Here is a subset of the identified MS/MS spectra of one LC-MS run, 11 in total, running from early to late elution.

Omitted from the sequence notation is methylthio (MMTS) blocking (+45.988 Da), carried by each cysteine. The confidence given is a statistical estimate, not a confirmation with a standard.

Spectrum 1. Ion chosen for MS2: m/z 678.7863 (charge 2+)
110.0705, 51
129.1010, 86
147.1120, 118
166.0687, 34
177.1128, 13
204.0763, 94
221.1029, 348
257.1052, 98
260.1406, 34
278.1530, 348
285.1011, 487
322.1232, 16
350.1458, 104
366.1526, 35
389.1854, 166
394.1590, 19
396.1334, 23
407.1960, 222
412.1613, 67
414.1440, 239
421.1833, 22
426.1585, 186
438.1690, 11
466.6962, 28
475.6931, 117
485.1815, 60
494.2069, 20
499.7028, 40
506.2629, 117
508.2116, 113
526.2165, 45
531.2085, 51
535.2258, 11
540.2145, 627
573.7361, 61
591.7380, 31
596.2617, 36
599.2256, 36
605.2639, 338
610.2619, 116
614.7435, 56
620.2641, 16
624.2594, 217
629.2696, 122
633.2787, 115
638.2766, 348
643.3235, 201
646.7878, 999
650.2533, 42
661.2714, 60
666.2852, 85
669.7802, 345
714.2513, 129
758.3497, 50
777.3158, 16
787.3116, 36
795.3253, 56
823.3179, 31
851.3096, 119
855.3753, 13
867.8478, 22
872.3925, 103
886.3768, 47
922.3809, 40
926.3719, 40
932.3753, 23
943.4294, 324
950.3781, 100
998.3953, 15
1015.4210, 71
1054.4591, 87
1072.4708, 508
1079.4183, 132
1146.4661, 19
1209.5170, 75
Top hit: M(ox)HEANDHVEMK 99%
Molecular formula: C54H85N17O20S2 | Explained intensity: 79% | Protein match: F-BAR domain-containing protein (HPBE_LOCUS9834, A0A3P7ZEG5) | Organism: Heligmosomoides polygyrus | Stretches of unproven order: none
Peak identities:
147.11: y1 +K
278.15: y2 +M
407.20: y3 +E
506.26: y4 +V
643.32: y5 +H
758.35: y6 +D
872.39: y7 +N
943.43: y8 +A
1072.47: y9 +E
605.26: y10^2+ +H
285.10: b2 +M(ox)H
414.14: b3 +E
485.18: b4 +A
599.23: b5 +N
714.25: b6 +D
851.31: b7 +H
426.16: b7^2+
950.38: b8 +V
475.69: b8^2+
1079.42: b9 +E
540.21: b9^2+
129.10: y1-18
260.14: y2-18
389.19: y3-18
1054.46: y9-18
596.26: y10-18^2+
221.10: b2-64
350.15: b3-64
396.13: b3-18
421.18: b4-64
535.23: b5-64
650.25: b6-64
787.31: b7-64
886.38: b8-64
932.38: b8-18
1015.42: b9-64
531.21: b9-18^2+
1146.47: b10-64
257.11: a2
823.32: a7
922.38: a8
646.79: parent-64^2+
669.78: parent-18^2+
110.07: imm(H)

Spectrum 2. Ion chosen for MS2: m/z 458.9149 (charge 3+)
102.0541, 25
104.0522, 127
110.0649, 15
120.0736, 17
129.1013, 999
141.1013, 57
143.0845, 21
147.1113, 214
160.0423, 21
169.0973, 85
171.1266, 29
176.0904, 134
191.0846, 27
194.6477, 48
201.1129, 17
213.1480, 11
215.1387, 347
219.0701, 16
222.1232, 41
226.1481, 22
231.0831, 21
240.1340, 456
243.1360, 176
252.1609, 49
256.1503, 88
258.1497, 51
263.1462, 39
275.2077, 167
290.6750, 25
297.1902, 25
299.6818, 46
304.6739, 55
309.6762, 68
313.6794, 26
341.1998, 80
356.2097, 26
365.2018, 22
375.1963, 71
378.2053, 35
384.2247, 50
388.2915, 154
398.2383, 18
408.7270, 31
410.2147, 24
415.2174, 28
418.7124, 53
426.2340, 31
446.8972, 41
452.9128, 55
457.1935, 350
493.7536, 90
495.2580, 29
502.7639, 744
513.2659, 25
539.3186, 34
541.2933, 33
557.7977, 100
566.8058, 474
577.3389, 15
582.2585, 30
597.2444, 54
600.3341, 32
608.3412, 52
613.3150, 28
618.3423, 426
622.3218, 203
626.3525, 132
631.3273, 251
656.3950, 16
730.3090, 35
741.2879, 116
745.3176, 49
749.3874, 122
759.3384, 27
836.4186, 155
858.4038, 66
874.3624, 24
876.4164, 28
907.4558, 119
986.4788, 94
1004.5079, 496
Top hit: LEKPASMDDIKK 99%
Molecular formula: C59H103N15O20S | Explained intensity: 64% | Protein match: Glyceraldehyde-3-phosphate dehydrogenase (HPBE_LOCUS4042, A0A3P7XJP6) | Organism: Heligmosomoides polygyrus | Stretches of unproven order: none
Peak identities:
147.11: y1 +K
275.21: y2 +K
388.29: y3 +I
194.65: y3^2+
252.16: y4^2+ +D
618.34: y5 +D
309.68: y5^2+
749.39: y6 +M
375.20: y6^2+
836.42: y7 +S
418.71: y7^2+
907.46: y8 +A
1004.51: y9 +P
566.81: y10^2+ +K
378.21: y10^3+
631.33: y11^2+ +E
243.14: b2 +LE
539.32: b5 +KPA
626.35: b6 +S
313.68: b6^2+
129.10: y1-18
600.33: y5-18
493.75: y9-18^2+
557.80: y10-18^2+
622.32: y11-18^2+
608.34: b6-18
304.67: b6-18^2+
215.14: a2
452.91: parent-18^3+
141.10: internal-PA-28
169.10: internal-PA
297.19: internal-KPA
384.22: internal-KPAS
426.23: internal-EKPA
102.05: imm(E)
104.05: imm(M)

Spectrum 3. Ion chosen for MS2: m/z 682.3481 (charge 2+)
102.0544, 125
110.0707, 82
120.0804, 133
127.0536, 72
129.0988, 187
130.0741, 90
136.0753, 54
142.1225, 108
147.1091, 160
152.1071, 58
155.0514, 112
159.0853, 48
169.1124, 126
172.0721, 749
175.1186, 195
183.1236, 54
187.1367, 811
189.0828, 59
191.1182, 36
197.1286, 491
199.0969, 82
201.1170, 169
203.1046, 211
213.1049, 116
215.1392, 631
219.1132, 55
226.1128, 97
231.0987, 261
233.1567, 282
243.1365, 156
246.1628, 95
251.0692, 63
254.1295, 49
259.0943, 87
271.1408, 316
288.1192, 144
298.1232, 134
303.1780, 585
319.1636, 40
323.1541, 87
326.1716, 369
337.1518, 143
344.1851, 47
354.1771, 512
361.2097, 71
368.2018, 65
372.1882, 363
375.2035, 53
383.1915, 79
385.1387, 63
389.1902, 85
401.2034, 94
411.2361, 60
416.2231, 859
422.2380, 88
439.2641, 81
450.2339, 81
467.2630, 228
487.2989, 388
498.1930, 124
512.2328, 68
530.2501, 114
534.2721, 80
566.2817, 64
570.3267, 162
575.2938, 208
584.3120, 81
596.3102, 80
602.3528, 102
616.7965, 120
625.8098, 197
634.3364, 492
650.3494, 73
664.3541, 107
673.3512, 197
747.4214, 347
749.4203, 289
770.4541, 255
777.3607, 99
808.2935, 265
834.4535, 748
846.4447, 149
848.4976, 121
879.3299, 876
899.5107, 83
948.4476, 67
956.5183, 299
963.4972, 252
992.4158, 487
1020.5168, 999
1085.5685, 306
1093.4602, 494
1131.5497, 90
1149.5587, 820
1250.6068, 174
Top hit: LTEGESLM(ox)ALGAR 99%
Molecular formula: C56H98N16O21S | Explained intensity: 43% | Protein match: Rab proteins geranylgeranyltransferase component A (HPBE_LOCUS4509, A0A3P7XTD1) | Organism: Heligmosomoides polygyrus | Stretches of unproven order: G11-A12
Peak identities:
175.12: y1 +R
303.18: y3 +GA
487.30: y5 +AL
634.34: y6 +M(ox)
747.42: y7 +L
834.45: y8 +S
963.50: y9 +E
1020.52: y10 +G
1149.56: y11 +E
1250.61: y12 +T
625.81: y12^2+
215.14: b2 +LT
344.19: b3 +E
401.20: b4 +G
530.25: b5 +E
948.45: b9
770.45: y8-64
956.52: y10-64
1085.57: y11-64
1131.55: y11-18
566.28: y11-18^2+
616.80: y12-18^2+
197.13: b2-18
326.17: b3-18
383.19: b4-18
512.23: b5-18
650.35: parent-64^2+
673.35: parent-18^2+
288.12: internal-TEG
102.05: imm(E)
Probable second peptide in the scan: GNVTIAECDPNGK (2+, m/z 682.30): b2 172.07, b3 271.14, b4 372.19, y7 808.29, y9 992.42

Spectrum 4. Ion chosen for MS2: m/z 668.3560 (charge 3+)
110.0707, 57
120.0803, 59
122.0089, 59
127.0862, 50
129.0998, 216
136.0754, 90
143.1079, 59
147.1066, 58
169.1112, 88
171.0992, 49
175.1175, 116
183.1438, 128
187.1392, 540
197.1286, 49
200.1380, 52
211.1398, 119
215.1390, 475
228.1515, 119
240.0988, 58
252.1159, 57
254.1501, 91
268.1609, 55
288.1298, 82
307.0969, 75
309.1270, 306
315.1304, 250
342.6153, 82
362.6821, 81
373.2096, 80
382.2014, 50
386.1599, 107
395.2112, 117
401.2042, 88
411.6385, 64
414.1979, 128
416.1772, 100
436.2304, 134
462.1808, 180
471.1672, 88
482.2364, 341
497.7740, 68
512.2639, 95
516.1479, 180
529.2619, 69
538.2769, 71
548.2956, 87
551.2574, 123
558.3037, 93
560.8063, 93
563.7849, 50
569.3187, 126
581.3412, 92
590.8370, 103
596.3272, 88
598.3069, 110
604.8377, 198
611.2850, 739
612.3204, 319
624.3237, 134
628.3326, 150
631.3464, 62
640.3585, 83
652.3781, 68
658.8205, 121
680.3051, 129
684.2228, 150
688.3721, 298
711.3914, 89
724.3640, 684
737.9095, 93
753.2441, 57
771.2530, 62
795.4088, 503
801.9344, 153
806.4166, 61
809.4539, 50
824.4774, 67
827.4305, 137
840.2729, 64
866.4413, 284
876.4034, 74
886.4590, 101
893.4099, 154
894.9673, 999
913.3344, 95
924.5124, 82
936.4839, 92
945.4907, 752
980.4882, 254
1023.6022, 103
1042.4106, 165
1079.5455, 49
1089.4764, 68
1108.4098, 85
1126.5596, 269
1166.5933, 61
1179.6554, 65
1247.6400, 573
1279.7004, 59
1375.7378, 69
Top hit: ITGEQVKPAVNAALESGYR 99%
Molecular formula: C87H143N25O29 | Explained intensity: 57% | Protein match: Aldo_ket_red domain-containing protein (HPBE_LOCUS17382, A0A183G6P2) | Organism: Heligmosomoides polygyrus | Stretches of unproven order: G3-E4, P8-A9, G17-Y18
Peak identities:
175.12: y1 +R
395.21: y3 +GY
482.24: y4 +S
611.29: y5 +E
724.36: y6 +L
362.68: y6^2+
795.41: y7 +A
866.44: y8 +A
980.49: y9 +N
1079.55: y10 +V
1247.64: y12 +PA
624.32: y12^2+
1375.74: y13 +K
688.37: y13^2+
737.91: y14^2+ +V
801.93: y15^2+ +Q
894.97: y17^2+ +GE
945.49: y18^2+ +T
215.14: b2 +IT
401.20: b4 +GE
529.26: b5 +Q
628.33: b6 +V
924.51: b9 +KPA
569.32: b11^2+ +VN
604.84: b12^2+ +A
1279.70: b13 +A
640.36: b13^2+
886.46: y17-17^2+
936.48: y18-18^2+
197.13: b2-18
254.15: b3-18
560.81: b11-17^2+
596.33: b12-17^2+
631.35: b13-18^2+
373.21: a4
315.13: internal-GEQ
414.20: internal-GEQV
416.18: internal-TGEQ
136.08: imm(Y)

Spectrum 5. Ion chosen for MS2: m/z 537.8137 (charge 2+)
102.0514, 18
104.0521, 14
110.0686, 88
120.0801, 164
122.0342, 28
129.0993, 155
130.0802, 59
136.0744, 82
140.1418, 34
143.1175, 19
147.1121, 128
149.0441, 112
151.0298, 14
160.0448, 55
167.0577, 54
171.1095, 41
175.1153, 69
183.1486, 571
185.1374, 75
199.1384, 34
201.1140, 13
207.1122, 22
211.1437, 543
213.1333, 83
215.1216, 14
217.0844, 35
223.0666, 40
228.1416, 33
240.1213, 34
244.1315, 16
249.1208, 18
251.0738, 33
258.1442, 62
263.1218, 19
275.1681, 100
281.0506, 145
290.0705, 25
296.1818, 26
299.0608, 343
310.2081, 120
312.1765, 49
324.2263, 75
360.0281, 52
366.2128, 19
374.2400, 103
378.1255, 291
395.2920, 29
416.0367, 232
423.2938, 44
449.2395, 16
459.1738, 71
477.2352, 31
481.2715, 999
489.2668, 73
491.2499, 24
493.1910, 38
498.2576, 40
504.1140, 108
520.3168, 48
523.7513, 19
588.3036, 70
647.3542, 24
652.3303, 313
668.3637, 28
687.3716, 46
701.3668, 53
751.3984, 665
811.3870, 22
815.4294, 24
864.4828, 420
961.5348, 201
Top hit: LPIVYDVQK 99%
Molecular formula: C51H83N11O14 | Explained intensity: 59% | Stretches of unproven order: none
Peak identities:
147.11: y1 +K
275.17: y2 +Q
374.24: y3 +V
489.27: y4 +D
652.33: y5 +Y
751.40: y6 +V
864.48: y7 +I
961.53: y8 +P
481.27: y8^2+
211.14: b2 +LP
324.23: b3 +I
423.29: b4 +V
258.14: y2-17
183.15: a2
477.24: internal-VYDV
491.25: internal-IVYD
588.30: internal-PIVYD
687.37: internal-PIVYDV
136.07: imm(Y)

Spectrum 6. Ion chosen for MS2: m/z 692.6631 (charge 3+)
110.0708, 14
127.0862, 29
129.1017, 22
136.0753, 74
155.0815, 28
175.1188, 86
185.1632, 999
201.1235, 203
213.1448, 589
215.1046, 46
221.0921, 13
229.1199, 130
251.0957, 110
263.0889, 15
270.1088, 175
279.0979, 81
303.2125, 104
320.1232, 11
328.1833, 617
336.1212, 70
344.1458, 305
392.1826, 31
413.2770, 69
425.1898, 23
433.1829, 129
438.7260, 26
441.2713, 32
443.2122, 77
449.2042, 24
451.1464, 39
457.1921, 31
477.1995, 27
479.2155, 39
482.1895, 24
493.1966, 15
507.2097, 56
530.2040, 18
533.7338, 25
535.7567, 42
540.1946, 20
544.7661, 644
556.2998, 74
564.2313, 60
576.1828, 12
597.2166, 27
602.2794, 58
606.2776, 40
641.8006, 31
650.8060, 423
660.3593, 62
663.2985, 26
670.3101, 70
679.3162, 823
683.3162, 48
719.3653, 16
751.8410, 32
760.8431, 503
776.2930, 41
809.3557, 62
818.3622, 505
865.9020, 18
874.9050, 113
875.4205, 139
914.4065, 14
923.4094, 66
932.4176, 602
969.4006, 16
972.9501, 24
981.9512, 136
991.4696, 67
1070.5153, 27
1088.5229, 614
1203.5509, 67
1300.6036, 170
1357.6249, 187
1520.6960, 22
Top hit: IVDIDYGPDPDDTLDEKR 99%
Molecular formula: C89H138N22O35 | Explained intensity: 84% | Protein match: Transthyretin-like family protein (HPBE_LOCUS7136, A0A183FJF0) | Organism: Heligmosomoides polygyrus | Stretches of unproven order: D12-E16
Peak identities:
175.12: y1 +R
303.21: y2 +K
438.73: y7^2+
991.47: y8 +D
1088.52: y9 +P
544.77: y9^2+
1203.55: y10 +D
602.28: y10^2+
1300.60: y11 +P
650.81: y11^2+
1357.62: y12 +G
679.32: y12^2+
1520.70: y13 +Y
760.84: y13^2+
818.36: y14^2+ +D
874.91: y15^2+ +I
932.42: y16^2+ +D
981.95: y17^2+ +V
328.18: b3 +IVD
441.27: b4 +I
556.30: b5 +D
719.37: b6 +Y
1070.52: y9-18
535.76: y9-18^2+
641.80: y11-18^2+
670.31: y12-18^2+
751.84: y13-18^2+
809.36: y14-18^2+
865.90: y15-18^2+
923.41: y16-18^2+
972.95: y17-18^2+
185.16: a2
413.28: a4
127.09: internal-GP-28
155.08: internal-GP
201.12: internal-DI-28
215.10: internal-VD
221.09: internal-YG
229.12: internal-DI
270.11: internal-GPD
279.10: internal-DY
336.12: internal-DYG
344.15: internal-DID
392.18: internal-IDY
443.21: internal-VDID
449.20: internal-IDYG
507.21: internal-DIDY
540.19: internal-PDPDD
136.08: imm(Y)

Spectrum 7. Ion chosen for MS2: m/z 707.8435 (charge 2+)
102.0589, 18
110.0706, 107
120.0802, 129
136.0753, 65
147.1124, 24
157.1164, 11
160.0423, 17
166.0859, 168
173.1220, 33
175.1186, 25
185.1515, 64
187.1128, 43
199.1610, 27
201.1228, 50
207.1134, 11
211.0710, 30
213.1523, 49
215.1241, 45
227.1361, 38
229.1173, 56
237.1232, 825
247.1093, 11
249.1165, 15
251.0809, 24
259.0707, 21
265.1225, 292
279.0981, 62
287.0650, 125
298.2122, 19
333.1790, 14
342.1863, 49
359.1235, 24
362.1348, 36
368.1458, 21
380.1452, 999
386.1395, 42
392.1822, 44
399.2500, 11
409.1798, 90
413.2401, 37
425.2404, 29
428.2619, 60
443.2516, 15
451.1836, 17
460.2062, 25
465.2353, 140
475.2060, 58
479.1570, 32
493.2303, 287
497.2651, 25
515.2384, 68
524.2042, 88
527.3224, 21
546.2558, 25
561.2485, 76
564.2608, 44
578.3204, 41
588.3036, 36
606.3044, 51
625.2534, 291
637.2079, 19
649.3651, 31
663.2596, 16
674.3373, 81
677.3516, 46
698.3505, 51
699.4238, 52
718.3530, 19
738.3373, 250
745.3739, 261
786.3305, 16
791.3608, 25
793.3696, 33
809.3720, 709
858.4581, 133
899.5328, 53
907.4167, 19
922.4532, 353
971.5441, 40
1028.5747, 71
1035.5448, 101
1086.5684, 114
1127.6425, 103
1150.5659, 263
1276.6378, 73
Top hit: TYDLIAITDM(ox)DK 99%
Molecular formula: C61H99N13O23S | Explained intensity: 74% | Protein match: Apyrase-3 (apy-3, G4WZX9) | Organism: Heligmosomoides polygyrus | Stretches of unproven order: T1-Y2, M10-D11
Peak identities:
147.11: y1 +K
409.18: y3 +M(ox)D
524.20: y4 +D
625.25: y5 +T
738.34: y6 +I
809.37: y7 +A
922.45: y8 +I
1035.54: y9 +L
1150.57: y10 +D
265.12: b2 +TY
380.15: b3 +D
493.23: b4 +L
606.30: b5 +I
677.35: b6 +A
460.21: y4-64
561.25: y5-64
674.34: y6-64
745.37: y7-64
791.36: y7-18
858.46: y8-64
971.54: y9-64
1086.57: y10-64
247.11: b2-18
362.13: b3-18
588.30: b5-18
237.12: a2
465.24: a4
578.32: a5
201.12: internal-DL-28
229.12: internal-DL
279.10: internal-YD
298.21: internal-LIA
392.18: internal-YDL
413.24: internal-DLIA
136.08: imm(Y)

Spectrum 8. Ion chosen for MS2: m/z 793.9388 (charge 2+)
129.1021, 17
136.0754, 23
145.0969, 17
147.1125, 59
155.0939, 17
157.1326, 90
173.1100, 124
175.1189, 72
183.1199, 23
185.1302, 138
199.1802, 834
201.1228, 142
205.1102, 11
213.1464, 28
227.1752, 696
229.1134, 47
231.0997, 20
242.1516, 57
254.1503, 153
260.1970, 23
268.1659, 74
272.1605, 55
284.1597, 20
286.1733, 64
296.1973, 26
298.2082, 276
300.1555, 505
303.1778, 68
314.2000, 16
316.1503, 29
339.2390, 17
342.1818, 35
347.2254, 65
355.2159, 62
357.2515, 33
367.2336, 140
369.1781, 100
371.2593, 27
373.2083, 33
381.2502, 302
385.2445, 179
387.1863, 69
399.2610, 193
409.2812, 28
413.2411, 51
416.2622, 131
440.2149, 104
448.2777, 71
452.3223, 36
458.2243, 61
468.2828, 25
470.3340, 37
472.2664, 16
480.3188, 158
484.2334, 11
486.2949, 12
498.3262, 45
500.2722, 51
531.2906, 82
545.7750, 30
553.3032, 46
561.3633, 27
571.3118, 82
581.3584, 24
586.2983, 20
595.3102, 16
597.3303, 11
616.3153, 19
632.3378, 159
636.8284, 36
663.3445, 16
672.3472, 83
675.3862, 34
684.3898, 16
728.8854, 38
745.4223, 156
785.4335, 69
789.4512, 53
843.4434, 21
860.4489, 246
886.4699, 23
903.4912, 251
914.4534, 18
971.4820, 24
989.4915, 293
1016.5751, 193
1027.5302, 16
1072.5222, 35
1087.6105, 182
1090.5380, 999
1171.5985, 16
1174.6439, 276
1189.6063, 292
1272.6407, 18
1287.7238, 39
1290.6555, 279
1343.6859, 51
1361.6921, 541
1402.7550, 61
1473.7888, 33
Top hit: IADLSAINNNLTSIK 99%
Molecular formula: C68H119N19O24 | Explained intensity: 26% | Protein match: Paramyosin (HPBE_LOCUS8802, A0A183FMY6) | Organism: Heligmosomoides polygyrus | Stretches of unproven order: none
Peak identities:
147.11: y1 +K
260.20: y2 +I
347.23: y3 +S
448.28: y4 +T
561.36: y5 +L
789.45: y7 +NN
903.49: y8 +N
1016.58: y9 +I
1087.61: y10 +A
1174.64: y11 +S
1287.72: y12 +L
1402.76: y13 +D
1473.79: y14 +A
185.13: b2 +IA
300.16: b3 +D
413.24: b4 +L
500.27: b5 +S
571.31: b6 +A
684.39: b7 +I
129.10: y1-18
886.47: y8-17
728.89: y14-17^2+
553.30: b6-18
157.13: a2
272.16: a3
385.24: a4
785.43: parent-17^2+
316.15: internal-DLS
387.19: internal-ADLS

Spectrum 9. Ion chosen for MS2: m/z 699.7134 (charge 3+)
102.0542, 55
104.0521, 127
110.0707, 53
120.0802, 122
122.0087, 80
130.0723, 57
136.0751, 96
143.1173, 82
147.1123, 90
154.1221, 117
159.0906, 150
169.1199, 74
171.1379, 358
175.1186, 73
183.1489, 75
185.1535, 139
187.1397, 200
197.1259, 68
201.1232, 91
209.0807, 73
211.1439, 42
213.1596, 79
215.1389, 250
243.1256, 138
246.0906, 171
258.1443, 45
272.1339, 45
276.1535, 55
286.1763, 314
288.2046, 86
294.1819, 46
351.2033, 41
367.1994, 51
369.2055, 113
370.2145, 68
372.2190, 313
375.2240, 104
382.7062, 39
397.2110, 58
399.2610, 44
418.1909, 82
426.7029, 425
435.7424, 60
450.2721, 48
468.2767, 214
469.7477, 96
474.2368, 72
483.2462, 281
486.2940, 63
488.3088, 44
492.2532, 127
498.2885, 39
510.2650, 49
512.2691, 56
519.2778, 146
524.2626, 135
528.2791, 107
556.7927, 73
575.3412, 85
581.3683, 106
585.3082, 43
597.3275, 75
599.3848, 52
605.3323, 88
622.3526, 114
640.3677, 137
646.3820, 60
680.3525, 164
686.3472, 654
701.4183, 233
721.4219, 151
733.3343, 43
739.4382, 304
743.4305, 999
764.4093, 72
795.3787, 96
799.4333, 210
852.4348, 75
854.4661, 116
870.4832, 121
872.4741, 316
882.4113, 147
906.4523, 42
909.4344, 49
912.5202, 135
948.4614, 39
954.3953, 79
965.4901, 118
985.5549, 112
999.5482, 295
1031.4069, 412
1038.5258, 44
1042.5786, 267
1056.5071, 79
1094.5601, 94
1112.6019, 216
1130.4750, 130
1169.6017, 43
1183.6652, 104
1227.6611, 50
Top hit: QPISTIVMNAGLEPASIVEK 99%
Molecular formula: C92H157N23O30S | Explained intensity: 31% | Protein match: Heat shock protein 60 (HPBE_LOCUS7351, A0A183FJW2) | Organism: Heligmosomoides polygyrus | Stretches of unproven order: Q1-I6, N9-A10
Peak identities:
147.11: y1 +K
276.15: y2 +E
375.22: y3 +V
488.31: y4 +I
575.34: y5 +S
646.38: y6 +A
743.43: y7 +P
372.22: y7^2+
872.47: y8 +E
985.55: y9 +L
1042.58: y10 +G
1227.66: y12 +NA
640.37: b6
739.44: b7 +V
870.48: b8 +M
258.14: y2-18
854.47: y8-18
605.33: y12-18^2+
622.35: b6-18
721.42: b7-18
1038.53: b10-17
1094.56: b11-18
397.21: internal-GLEP
597.33: internal-PASIVE
102.05: imm(E)
104.05: imm(M)

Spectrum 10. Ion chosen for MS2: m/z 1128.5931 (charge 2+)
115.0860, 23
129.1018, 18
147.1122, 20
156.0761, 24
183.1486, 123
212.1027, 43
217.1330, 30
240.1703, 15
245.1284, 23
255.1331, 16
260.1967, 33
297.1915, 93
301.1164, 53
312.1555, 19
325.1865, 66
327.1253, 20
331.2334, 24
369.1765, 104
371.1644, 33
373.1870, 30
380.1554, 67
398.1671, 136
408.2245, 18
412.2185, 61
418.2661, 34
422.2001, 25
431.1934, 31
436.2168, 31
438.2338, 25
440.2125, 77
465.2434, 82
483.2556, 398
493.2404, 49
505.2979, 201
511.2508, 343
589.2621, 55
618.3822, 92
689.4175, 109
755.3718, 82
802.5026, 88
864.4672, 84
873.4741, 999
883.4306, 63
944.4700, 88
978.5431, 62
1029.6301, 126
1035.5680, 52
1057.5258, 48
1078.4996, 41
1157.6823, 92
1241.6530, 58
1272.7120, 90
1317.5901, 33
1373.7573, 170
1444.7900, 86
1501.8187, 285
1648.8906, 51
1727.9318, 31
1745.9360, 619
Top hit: ADGGPIPFGATDQGGILAISSALK 99%
Molecular formula: C100H162N26O33 | Explained intensity: 82% | Protein match: Basement membrane proteoglycan (HPBE_LOCUS6494, A0A183FI25) | Organism: Heligmosomoides polygyrus | Stretches of unproven order: A1-D2, G14-I16
Peak identities:
147.11: y1 +K
260.20: y2 +L
331.23: y3 +A
418.27: y4 +S
505.30: y5 +S
618.38: y6 +I
689.42: y7 +A
802.50: y8 +L
1029.63: y11 +GGI
1157.68: y12 +Q
1272.71: y13 +D
1373.76: y14 +T
1444.79: y15 +A
1501.82: y16 +G
1648.89: y17 +F
1745.94: y18 +P
873.47: y18^2+
978.54: y20^2+ +PI
1035.57: y22^2+ +GG
301.12: b4
398.17: b5 +P
511.25: b6 +I
755.37: b8 +PF
883.43: b10 +GA
129.10: y1-18
1727.93: y18-18
864.47: y18-18^2+
380.16: b5-18
493.24: b6-18
483.26: a6
212.10: internal-GGP
217.13: internal-PF-28
245.13: internal-PF
325.19: internal-GGPI
373.19: internal-PFGA
589.26: internal-PFGATD

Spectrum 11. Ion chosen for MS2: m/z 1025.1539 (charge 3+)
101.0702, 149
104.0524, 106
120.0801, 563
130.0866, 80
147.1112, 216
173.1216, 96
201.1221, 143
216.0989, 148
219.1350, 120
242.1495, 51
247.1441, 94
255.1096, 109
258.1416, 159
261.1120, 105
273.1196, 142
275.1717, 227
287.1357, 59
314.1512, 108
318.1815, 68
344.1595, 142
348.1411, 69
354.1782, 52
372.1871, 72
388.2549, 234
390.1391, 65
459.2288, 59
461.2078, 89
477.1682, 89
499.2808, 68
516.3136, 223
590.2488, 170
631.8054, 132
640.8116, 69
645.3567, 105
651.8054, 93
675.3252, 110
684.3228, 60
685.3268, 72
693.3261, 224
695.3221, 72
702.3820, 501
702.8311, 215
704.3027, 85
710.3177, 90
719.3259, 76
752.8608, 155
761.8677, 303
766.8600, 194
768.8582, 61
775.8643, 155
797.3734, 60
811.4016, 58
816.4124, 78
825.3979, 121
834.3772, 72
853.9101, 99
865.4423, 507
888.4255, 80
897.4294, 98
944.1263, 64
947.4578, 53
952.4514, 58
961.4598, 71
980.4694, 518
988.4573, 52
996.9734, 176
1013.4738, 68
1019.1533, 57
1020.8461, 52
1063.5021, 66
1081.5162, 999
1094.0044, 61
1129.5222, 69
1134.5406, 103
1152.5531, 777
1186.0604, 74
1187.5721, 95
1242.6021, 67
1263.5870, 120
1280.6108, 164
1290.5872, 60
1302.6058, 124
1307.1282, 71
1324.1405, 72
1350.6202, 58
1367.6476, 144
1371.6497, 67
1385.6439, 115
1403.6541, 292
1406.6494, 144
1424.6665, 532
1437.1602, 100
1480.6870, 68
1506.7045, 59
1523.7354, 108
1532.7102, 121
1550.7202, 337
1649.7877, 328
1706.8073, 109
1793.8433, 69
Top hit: LSMEEIIAHYDTFVGSQATDYGEQLQK 99%
Molecular formula: C135H205N33O47S | Explained intensity: 84% | Protein match: Reticulocalbin-3 (HPBE_LOCUS7240, A0A183FJM4) | Organism: Heligmosomoides polygyrus | Stretches of unproven order: H9-Y10
Peak identities:
147.11: y1 +K
275.17: y2 +Q
388.25: y3 +L
516.31: y4 +Q
645.36: y5 +E
702.38: y6 +G
865.44: y7 +Y
980.47: y8 +D
1081.52: y9 +T
1152.55: y10 +A
1280.61: y11 +Q
640.81: y11^2+
1367.65: y12 +S
684.32: y12^2+
1424.67: y13 +G
1523.74: y14 +V
1094.00: y19^2+
1129.52: y20^2+ +A
1186.06: y21^2+ +I
1242.60: y22^2+ +I
1307.13: y23^2+ +E
1371.65: y24^2+ +E
1437.16: y25^2+ +M
1480.69: y26^2+ +S
201.12: b2 +LS
461.21: b4 +ME
590.25: b5 +E
816.41: b7 +II
1187.57: b10 +AHY
1302.61: b11 +D
651.81: b11^2+
1403.65: b12 +T
1550.72: b13 +F
775.86: b13^2+
1649.79: b14 +V
825.40: b14^2+
1706.81: b15 +G
853.91: b15^2+
1793.84: b16 +S
897.43: b16^2+
961.46: b17^2+ +Q
996.97: b18^2+ +A
130.09: y1-17
258.14: y2-17
1063.50: y9-18
1134.54: y10-18
1263.59: y11-17
631.81: y11-18^2+
1350.62: y12-17
675.33: y12-18^2+
1406.65: y13-18
1506.70: y14-17
314.15: b3-18
685.33: b6-18
1385.64: b12-18
693.33: b12-18^2+
1532.71: b13-18
766.86: b13-18^2+
888.43: b16-18^2+
952.45: b17-18^2+
988.46: b18-17^2+
1019.15: parent-18^3+
216.10: internal-SQ
242.15: internal-QL
247.14: internal-FV
255.11: internal-GSQ-18
273.12: internal-GSQ
287.14: internal-SQA
344.16: internal-GSQA
372.19: internal-VGSQ
477.17: internal-SMEE
101.07: imm(Q)
104.05: imm(M)
120.08: imm(F)

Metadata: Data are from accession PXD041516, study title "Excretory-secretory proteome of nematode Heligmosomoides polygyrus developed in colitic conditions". The material is from Heligmosomoides polygyrus bakeri. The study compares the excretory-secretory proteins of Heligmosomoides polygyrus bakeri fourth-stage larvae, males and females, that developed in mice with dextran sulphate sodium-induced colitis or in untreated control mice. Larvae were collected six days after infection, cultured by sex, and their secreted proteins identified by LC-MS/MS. L4 larvae collected 6 days post infection, cultured in vitro by sex; excretory-secretory proteins trypsin digested; LC-MS/MS on LTQ Orbitrap Elite (HCD); Mascot search against NCBInr Nematoda. The sample: material: excretory-secretory products; time: L4 stage (6 days post infection). The protease used was trypsin. The measurements were made on LTQ Orbitrap Elite.